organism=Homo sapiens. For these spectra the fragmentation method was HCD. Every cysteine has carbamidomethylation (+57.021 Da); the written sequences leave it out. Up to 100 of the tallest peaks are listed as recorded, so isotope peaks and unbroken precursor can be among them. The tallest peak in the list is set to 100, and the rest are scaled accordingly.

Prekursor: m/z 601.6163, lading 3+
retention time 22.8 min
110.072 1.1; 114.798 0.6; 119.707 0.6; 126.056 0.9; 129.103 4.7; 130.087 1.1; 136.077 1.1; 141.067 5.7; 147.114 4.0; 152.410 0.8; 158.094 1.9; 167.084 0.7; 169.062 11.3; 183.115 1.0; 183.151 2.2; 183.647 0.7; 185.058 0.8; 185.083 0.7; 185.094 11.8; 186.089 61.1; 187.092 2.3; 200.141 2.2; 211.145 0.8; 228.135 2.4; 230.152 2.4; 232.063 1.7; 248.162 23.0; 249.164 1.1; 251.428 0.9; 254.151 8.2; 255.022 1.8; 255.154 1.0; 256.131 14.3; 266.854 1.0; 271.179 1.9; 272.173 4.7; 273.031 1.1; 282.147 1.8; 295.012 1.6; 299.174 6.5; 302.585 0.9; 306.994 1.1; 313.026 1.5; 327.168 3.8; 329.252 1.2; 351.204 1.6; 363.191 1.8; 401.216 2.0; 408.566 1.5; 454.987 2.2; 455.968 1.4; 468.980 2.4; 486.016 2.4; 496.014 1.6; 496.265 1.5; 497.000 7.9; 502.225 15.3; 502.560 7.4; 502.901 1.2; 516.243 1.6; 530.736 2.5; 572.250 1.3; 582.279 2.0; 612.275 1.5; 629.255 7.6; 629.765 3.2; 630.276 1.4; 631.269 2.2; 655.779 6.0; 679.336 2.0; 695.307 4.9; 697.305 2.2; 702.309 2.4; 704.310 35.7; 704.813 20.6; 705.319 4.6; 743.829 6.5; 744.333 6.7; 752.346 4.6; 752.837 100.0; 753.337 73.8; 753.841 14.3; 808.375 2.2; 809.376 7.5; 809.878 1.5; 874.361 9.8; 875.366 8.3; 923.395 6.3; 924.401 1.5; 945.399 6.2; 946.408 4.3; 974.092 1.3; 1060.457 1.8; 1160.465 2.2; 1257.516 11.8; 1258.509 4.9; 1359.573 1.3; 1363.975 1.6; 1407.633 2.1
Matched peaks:
y1	147.114
y2	248.162
y3	363.191
y6	679.336
y7	808.375
y8	923.395
y9	1060.457
y9 2+	530.736
y11 2+	655.779
y12 2+	704.310
y13 2+	752.837
y13 3+	502.225
y14 2+	809.376
b2	186.089
b3	299.174
y1-H2O	129.103
y1-NH3	130.087
y2-H2O	230.152
y12-H2O 2+	695.307
y13-H2O 2+	743.829
b2-NH3	169.062
b3-NH3	282.147
a2	158.094
a3	271.179
internal-PS-H2O	167.084
internal-LP-CO	183.151
internal-PS	185.094
internal-NL-CO	200.141
internal-LP	211.145
internal-NL	228.135
immonium H	110.072
immonium Y	136.077
b2 isotope	187.092
y2 isotope	249.164
y13 3+ isotope	502.560
y12 2+ isotope	704.813
y12 2+ 2nd isotope	705.319
y13-H2O 2+ isotope	744.333
y13 2+ isotope	753.337
y13 2+ 2nd isotope	753.841
y14 2+ isotope	809.878
y8 isotope	924.401
Candidates:
1. ANLPPSYHN[Deamidated]ETNTDTK (98%)
Formula: C76H115N21O30
Calculated monoisotopic mass: 1801.8119 Da
Error: +8.4 ppm
From protein: Dickkopf-related protein 3 (DKK3, Q9UBP4)
Protein positions: 88-103
Order taken from the database: A1-N2, S6-Y7, T11-T13